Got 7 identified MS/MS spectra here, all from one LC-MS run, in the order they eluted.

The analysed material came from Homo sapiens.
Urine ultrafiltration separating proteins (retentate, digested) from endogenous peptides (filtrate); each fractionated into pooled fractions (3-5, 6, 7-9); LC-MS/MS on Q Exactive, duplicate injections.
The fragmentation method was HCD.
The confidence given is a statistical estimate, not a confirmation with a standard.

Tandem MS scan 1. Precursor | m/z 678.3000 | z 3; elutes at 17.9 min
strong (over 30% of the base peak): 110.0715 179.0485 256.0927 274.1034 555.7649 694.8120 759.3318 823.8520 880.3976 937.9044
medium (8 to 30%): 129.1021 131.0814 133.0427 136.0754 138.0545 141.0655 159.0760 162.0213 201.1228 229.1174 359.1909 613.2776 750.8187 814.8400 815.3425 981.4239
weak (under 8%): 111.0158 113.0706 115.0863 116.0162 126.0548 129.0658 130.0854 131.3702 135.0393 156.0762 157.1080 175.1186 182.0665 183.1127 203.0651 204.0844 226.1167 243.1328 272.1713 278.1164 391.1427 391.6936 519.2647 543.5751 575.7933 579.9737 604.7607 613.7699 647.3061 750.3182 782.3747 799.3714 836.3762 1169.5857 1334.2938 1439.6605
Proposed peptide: ASDLEEYDAQEGHC(+57.02)RPR
Confidence: 0.99
Share of listed intensity explained: 76% | Source protein: Latent-transforming growth factor beta-binding protein 2 (LTBP2, Q14767) | Protein's organism: Homo sapiens | Precursor neutral mass: 2031.878 Da
Peak labels: [(823.8520, "y13++"), (555.7649, "y9++"), (759.3318, "y12++"), (694.8120, "y11++"), (274.1034, "b3+"), (256.0927, "b3-H2O+"), (110.0715, "imm(H)"), (937.9044, "y15++"), (880.3976, "y14++"), (201.1228, "internal DL-CO"), (613.2776, "y10++"), (133.0427, "imm(C(cam))"), (815.3425, "y13-NH3++"), (159.0760, "b2+"), (131.0814, "a2+"), (814.8400, "y13-H2O++"), (750.8187, "y12-NH3++"), (136.0754, "imm(Y)"), (141.0655, "b2-H2O+"), (229.1174, "internal DL"), (981.4239, "y16++"), (391.6936, "y6++"), (243.1328, "internal LE"), (175.1186, "y1+"), (272.1713, "y2+"), (604.7607, "y10-NH3++"), (750.3182, "y12-H2O++"), (203.0651, "internal SD"), (157.1080, "y1-H2O+")]

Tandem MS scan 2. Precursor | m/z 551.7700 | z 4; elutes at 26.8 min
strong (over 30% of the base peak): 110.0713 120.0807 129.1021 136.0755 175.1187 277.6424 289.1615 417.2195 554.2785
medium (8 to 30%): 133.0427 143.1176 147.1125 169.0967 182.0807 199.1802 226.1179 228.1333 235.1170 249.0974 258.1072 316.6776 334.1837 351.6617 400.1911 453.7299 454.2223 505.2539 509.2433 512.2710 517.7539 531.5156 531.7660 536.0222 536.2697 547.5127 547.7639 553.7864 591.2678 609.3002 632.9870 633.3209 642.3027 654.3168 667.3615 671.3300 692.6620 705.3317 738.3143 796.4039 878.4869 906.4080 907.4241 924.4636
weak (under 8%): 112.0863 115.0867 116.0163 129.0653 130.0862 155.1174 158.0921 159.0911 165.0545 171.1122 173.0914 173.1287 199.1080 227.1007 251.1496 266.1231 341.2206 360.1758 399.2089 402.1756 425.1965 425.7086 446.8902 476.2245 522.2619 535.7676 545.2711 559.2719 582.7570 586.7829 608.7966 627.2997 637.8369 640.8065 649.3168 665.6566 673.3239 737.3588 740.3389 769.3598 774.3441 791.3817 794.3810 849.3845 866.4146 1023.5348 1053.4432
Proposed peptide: KDGFRDFPAM(+15.99)VQELHQGGR
Confidence: 0.99
Share of listed intensity explained: 55% | Source protein: Lysosomal alpha-glucosidase (GAA, P10253) | Protein's organism: Homo sapiens | Precursor neutral mass: 2203.051 Da
Peak labels: [(110.0713, "imm(H)"), (120.0807, "imm(F)"), (554.2785, "y5+"), (417.2195, "y4+"), (289.1615, "y3+"), (277.6424, "y5++"), (175.1187, "y1+"), (796.4039, "y7+"), (667.3615, "y6+"), (692.6620, "y18+++"), (924.4636, "y8+"), (334.1837, "y6++"), (591.2678, "b10++"), (226.1179, "b2-H2O+"), (547.5127, "prec-NH3++++"), (454.2223, "y8-NH3++"), (547.7639, "prec-NH3++++ iso1"), (517.7539, "b9++"), (536.0222, "prec-CH4SO++++ iso1"), (228.1333, "internal VQ"), (400.1911, "y4-NH3+"), (536.2697, "prec-CH4SO++++ iso2"), (512.2710, "y9++"), (351.6617, "b6-NH3++"), (453.7299, "y8-H2O++"), (169.0967, "internal PA"), (509.2433, "b9-NH3++"), (654.3168, "y17+++"), (258.1072, "internal QE"), (849.3845, "b7-NH3+"), (158.0921, "y1-NH3+"), (399.2089, "y4-H2O+"), (1023.5348, "y9+"), (227.1007, "b2-NH3+"), (251.1496, "internal LH"), (866.4146, "b7+"), (582.7570, "b10-NH3++"), (476.2245, "internal DGFR"), (769.3598, "b13++"), (535.7676, "prec-CH4SO++++"), (360.1758, "b6++"), (112.0863, "imm(R-NH3)"), (425.1965, "b7-NH3++"), (640.8065, "b11++"), (266.1231, "internal HQ"), (446.8902, "y12+++")]

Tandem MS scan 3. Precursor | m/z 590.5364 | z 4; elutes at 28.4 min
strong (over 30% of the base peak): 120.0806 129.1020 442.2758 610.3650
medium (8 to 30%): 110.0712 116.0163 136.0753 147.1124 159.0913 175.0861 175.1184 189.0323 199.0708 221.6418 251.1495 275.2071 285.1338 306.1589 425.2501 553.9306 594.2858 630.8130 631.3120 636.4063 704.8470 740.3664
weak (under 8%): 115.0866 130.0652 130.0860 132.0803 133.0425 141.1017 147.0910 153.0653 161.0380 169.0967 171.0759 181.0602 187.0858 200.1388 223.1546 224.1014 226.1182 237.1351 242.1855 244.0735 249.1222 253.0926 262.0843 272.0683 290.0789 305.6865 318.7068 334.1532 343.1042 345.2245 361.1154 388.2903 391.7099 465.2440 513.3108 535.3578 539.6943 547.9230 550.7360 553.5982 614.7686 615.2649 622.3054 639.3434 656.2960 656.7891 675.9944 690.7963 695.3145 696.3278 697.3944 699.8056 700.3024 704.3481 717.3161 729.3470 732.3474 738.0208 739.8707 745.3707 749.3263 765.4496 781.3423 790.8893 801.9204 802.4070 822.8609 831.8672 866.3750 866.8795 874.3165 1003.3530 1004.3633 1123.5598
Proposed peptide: FWDNGHLYREDQTSPAPGLR
Confidence: 0.99
Share of listed intensity explained: 45% | Source protein: Phosphoinositide-3-kinase-interacting protein 1 (PIK3IP1, Q96FE7) | Protein's organism: Homo sapiens | Precursor neutral mass: 2358.116 Da
Peak labels: [(120.0806, "imm(F)"), (442.2758, "y4+"), (610.3650, "y6+"), (110.0712, "imm(H)"), (306.1589, "a2+"), (159.0913, "imm(W)"), (221.6418, "y4++"), (136.0753, "imm(Y)"), (251.1495, "internal HL"), (175.1184, "y1+"), (425.2501, "y4-NH3+"), (305.6865, "y6++"), (513.3108, "y5+"), (141.1017, "internal PA-CO"), (334.1532, "b2+"), (801.9204, "y14++"), (745.3707, "y13++"), (226.1182, "internal APG"), (169.0967, "internal PA"), (223.1546, "internal HL-CO"), (822.8609, "b13-H2O++"), (781.3423, "b12++"), (345.2245, "y3+"), (866.8795, "b14-H2O++ iso1"), (717.3161, "b11++"), (697.3944, "y7+"), (675.9944, "y18+++"), (831.8672, "b13++"), (738.0208, "y19+++"), (866.3750, "b14-H2O++")]

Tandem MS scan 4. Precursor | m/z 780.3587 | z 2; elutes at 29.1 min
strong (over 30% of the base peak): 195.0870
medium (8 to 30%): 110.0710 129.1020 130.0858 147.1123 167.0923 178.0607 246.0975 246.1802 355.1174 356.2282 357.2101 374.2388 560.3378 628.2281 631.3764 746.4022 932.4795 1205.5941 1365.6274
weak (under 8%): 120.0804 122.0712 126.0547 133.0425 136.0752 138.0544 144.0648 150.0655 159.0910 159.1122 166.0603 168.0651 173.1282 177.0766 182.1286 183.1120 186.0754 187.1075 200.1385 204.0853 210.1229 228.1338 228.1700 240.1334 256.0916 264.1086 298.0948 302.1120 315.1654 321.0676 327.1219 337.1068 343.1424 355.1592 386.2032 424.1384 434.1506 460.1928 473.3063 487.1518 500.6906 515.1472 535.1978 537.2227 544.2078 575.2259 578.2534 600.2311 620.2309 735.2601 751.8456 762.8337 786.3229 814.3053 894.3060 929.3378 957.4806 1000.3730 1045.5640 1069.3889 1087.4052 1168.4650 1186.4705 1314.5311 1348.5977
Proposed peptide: GHC(+57.02)C(+57.02)LWDASVQVK
Confidence: 0.99
Share of listed intensity explained: 79% | Source protein: Uromodulin (UMOD, P07911) | Protein's organism: Homo sapiens | Precursor neutral mass: 1558.703 Da
Peak labels: [(195.0870, "b2+"), (167.0923, "a2+"), (355.1174, "b3+"), (932.4795, "y8+"), (1365.6274, "y11+"), (147.1123, "y1+"), (246.1802, "y2+"), (631.3764, "y6+"), (746.4022, "y7+"), (129.1020, "y1-H2O+"), (374.2388, "y3+"), (357.2101, "y3-NH3+"), (628.2281, "b5+"), (356.2282, "y3-H2O+"), (1205.5941, "y10+"), (110.0710, "imm(H)"), (560.3378, "y5+"), (130.0858, "y1-NH3+"), (515.1472, "b4+"), (228.1338, "internal VQ"), (473.3063, "y4+"), (814.3053, "b6+"), (434.1506, "internal C(+57.02)C(+57.02)L"), (321.0676, "internal C(+57.02)C(+57.02)"), (1069.3889, "b9-H2O+"), (1045.5640, "y9+"), (1000.3730, "b8+"), (1087.4052, "b9+"), (159.0910, "imm(W)"), (929.3378, "b7+"), (1186.4705, "b10+"), (133.0425, "imm(C(cam))"), (337.1068, "b3-H2O+"), (1314.5311, "b11+"), (535.1978, "b9-H2O++"), (1168.4650, "b10-H2O+"), (315.1654, "internal SVQ"), (487.1518, "a4+"), (751.8456, "y12++"), (200.1385, "internal VQ-CO"), (1348.5977, "y11-NH3+"), (187.1075, "internal SV"), (544.2078, "b9++"), (159.1122, "internal SV-CO"), (228.1700, "y2-H2O+"), (386.2032, "internal ASVQ"), (620.2309, "internal C(+57.02)C(+57.02)LW"), (298.0948, "internal HC(+57.02)"), (302.1120, "internal WD"), (500.6906, "b8++"), (327.1219, "a3+"), (177.0766, "b2-H2O+"), (575.2259, "internal C(+57.02)LWD")]

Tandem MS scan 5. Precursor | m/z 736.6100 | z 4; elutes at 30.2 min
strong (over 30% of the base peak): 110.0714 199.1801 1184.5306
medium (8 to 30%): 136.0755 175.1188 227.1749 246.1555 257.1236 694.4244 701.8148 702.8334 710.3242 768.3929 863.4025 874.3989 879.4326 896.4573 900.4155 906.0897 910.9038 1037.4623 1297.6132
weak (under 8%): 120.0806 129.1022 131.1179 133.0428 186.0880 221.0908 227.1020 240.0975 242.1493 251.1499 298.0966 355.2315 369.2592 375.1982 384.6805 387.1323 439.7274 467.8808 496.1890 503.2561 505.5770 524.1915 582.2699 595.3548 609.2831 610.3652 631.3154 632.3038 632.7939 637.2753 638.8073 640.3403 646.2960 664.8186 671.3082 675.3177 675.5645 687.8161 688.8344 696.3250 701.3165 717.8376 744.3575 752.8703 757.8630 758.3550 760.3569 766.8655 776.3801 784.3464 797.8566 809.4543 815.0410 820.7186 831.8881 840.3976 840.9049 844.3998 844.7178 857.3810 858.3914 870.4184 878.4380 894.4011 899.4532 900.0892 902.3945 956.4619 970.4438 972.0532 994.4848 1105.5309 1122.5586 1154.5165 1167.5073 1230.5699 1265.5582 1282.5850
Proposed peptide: LIQGAPTIRGDPEC(+57.02)HLFYNEQQEAR isolated at M+1
Confidence: 0.90
Share of listed intensity explained: 62% | Source protein: Insulin-like growth factor-binding protein 2 (IGFBP2, P18065) | Protein's organism: Homo sapiens | Precursor neutral mass: 2942.411 Da (M+1 peak)
Peak labels: [(199.1801, "a2+"), (1184.5306, "y9+"), (110.0714, "imm(H)"), (1037.4623, "y8+"), (227.1749, "b2+"), (910.9038, "y14++"), (136.0755, "imm(Y)"), (1297.6132, "y10+"), (863.4025, "y22+++"), (874.3989, "y7+"), (246.1555, "y2+"), (906.0897, "y23+++"), (175.1188, "y1+"), (257.1236, "internal QQ"), (631.3154, "y5+"), (797.8566, "y12++"), (503.2561, "y4+"), (1230.5699, "y20++"), (186.0880, "internal QG"), (133.0428, "imm(C(cam))"), (120.0806, "imm(F)"), (760.3569, "y6+"), (820.7186, "y20+++"), (640.3403, "internal PTIRGD"), (242.1493, "internal IQ"), (637.2753, "internal PEC(+57.02)HL"), (355.2315, "b3+"), (375.1982, "y3+"), (298.0966, "internal C(+57.02)H"), (717.8376, "y11++"), (251.1499, "internal HL"), (524.1915, "internal PEC(+57.02)H"), (387.1323, "internal PEC(+57.02)"), (858.3914, "y7-NH3+ iso1"), (227.1020, "internal PE"), (1167.5073, "y9-NH3+"), (844.3998, "y21+++"), (784.3464, "internal PEC(+57.02)HLF"), (857.3810, "y7-NH3+"), (902.3945, "y14-NH3++")]

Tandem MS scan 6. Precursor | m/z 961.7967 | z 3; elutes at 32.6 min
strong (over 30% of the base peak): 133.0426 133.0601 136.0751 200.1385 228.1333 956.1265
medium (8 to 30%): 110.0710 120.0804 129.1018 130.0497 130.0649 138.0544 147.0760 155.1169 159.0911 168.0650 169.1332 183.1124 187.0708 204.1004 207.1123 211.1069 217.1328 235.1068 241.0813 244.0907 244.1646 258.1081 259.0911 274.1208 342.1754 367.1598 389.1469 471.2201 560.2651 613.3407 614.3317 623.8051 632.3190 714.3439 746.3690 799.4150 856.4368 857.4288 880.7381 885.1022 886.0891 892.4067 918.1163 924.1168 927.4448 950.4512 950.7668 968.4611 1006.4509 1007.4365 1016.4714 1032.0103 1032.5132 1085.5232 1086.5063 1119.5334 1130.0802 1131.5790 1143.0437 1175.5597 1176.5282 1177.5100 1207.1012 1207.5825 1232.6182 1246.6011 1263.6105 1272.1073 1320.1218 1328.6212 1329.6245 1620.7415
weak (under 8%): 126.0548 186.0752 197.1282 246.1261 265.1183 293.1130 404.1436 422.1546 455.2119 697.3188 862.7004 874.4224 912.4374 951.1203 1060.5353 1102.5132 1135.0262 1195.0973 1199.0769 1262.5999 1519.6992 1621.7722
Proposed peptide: NLNEKDYELLC(+57.02)LDGTRKPVEEYAN
Confidence: 0.99
Share of listed intensity explained: 60% | Source protein: Serotransferrin (TF, P02787) | Protein's organism: Homo sapiens | Precursor neutral mass: 2882.368 Da
Peak labels: [(200.1385, "a2+"), (133.0426, "imm(C(cam))"), (228.1333, "b2+"), (133.0601, "y1+"), (136.0751, "imm(Y)"), (956.1265, "prec-NH3+++"), (1119.5334, "b9+"), (632.3190, "y11++"), (1006.4509, "b8+"), (1263.6105, "y11+"), (204.1004, "y2+"), (235.1068, "internal YA"), (1032.5132, "b17++ iso1"), (1143.0437, "y19++"), (471.2201, "b4+"), (1232.6182, "b10+"), (169.1332, "internal PV-CO"), (244.0907, "internal NE"), (1085.5232, "y18++"), (187.0708, "y2-NH3+"), (1246.6011, "y11-NH3+"), (560.2651, "b9++"), (714.3439, "b6+"), (342.1754, "b3+"), (1207.1012, "y20++"), (1320.1218, "y22-NH3++"), (389.1469, "internal C(+57.02)LD"), (367.1598, "y3+"), (274.1208, "internal LC(+57.02)"), (259.0911, "internal EE"), (1032.0103, "b17++"), (1620.7415, "b13+"), (1328.6212, "y22++"), (886.0891, "y22+++"), (623.8051, "y11-NH3++"), (241.0813, "internal EE-H2O"), (211.1069, "b2-NH3+"), (1130.0802, "b19++"), (207.1123, "internal YA-CO"), (746.3690, "y13++"), (874.4224, "y15-NH3++"), (1262.5999, "y21-H2O++"), (265.1183, "internal YE-CO"), (422.1546, "internal EEY"), (246.1261, "internal LC(+57.02)-CO"), (697.3188, "b6-NH3+"), (197.1282, "internal PV"), (455.2119, "internal PVEE"), (404.1436, "internal EEY-H2O"), (293.1130, "internal YE"), (1102.5132, "b9-NH3+")]

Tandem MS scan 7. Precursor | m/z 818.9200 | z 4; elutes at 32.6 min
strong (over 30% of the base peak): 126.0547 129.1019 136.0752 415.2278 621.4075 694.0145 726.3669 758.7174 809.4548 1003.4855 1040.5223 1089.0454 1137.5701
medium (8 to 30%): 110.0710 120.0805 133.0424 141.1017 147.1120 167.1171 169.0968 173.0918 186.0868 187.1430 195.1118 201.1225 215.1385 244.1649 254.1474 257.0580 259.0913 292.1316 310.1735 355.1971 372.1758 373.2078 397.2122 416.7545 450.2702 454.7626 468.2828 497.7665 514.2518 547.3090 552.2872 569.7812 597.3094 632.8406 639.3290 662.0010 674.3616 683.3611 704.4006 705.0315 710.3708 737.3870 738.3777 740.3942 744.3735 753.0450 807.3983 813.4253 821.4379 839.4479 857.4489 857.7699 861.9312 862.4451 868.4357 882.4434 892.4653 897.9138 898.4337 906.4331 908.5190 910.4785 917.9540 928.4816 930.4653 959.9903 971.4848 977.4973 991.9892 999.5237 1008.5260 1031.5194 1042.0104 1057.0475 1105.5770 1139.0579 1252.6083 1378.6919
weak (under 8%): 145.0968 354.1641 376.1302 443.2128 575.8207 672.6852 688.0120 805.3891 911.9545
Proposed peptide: ATVTIEELAAPPPPVLM(+15.99)HHGESSQVLHPGNK
Confidence: 0.90
Share of listed intensity explained: 56% | Source protein: Alpha-1B-glycoprotein (A1BG, P04217) | Protein's organism: Homo sapiens | Precursor neutral mass: 3271.651 Da
Peak labels: [(758.7174, "y21+++"), (415.2278, "y4+"), (726.3669, "y20+++"), (1040.5223, "y19++"), (694.0145, "y19+++"), (129.1019, "y1-H2O+"), (1089.0454, "y20++"), (1137.5701, "y21++"), (195.1118, "internal PP"), (355.1971, "b4-H2O+"), (110.0710, "imm(H)"), (141.1017, "internal AP-CO"), (169.0968, "internal AP"), (468.2828, "b5-H2O+"), (991.9892, "y18++"), (1057.0475, "y20-CH4SO++"), (910.4785, "b9-H2O+"), (1008.5260, "y19-CH4SO++"), (1105.5770, "y21-CH4SO++"), (173.0918, "b2+"), (254.1474, "b3-H2O+"), (167.1171, "internal PP-CO"), (552.2872, "y5+"), (1252.6083, "y12+"), (372.1758, "internal IEE"), (373.2078, "b4+"), (928.4816, "b9+"), (674.3616, "b19+++"), (215.1385, "internal TI"), (839.4479, "b8-H2O+"), (744.3735, "b7+"), (147.1120, "y1+"), (857.4489, "b8+"), (959.9903, "y18-CH4SO++"), (259.0913, "internal EE"), (187.1430, "internal TI-CO"), (1031.5194, "y19-H2O++"), (201.1225, "internal TV"), (999.5237, "b10+"), (244.1649, "a3+"), (443.2128, "internal EELA"), (354.1641, "internal IEE-H2O"), (145.0968, "a2+")]